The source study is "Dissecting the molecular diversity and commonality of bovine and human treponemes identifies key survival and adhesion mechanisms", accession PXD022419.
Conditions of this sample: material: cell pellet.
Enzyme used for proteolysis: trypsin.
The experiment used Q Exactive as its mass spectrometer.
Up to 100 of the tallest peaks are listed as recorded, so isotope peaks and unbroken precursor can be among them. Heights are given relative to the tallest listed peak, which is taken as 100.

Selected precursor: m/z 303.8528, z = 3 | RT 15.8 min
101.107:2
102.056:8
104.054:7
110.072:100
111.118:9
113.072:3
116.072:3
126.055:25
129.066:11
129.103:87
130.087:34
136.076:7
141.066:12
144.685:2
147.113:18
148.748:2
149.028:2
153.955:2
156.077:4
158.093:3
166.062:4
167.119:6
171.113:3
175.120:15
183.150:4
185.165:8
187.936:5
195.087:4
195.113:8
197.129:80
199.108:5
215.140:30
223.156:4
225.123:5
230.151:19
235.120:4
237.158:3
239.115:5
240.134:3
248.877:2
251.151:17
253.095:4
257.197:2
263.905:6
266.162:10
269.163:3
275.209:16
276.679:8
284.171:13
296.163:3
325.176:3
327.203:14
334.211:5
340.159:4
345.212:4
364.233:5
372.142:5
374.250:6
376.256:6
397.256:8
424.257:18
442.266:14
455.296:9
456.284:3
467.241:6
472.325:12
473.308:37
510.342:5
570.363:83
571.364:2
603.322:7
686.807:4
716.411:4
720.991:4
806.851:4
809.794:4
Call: ELPPPTKK [99%]
Mods: none
Calculated mass: 908.5331 Da
Mass error: +3.8 ppm
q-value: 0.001
Observed mass: 908.537 Da
Order taken from the database: E1-L2
Matched peaks: y1-H2O+ 129.10; y5+ 570.36; y4+ 473.31; y1-NH3+ 130.09; a2+ 215.14; y1+ 147.11; internal-PPTK 424.26; y2+ 275.21; internal-PTK 327.20; y4-H2O+ 455.30; a1+ 102.06; y5-H2O++ 276.68; y3+ 376.26; b2-H2O+ 225.12; y6++ 334.21; internal-PPT 296.16; y4-NH3+ 456.28; y4++ 237.16; y5+ isotope 571.36; y2-H2O+ 257.20; Imm-K 101.11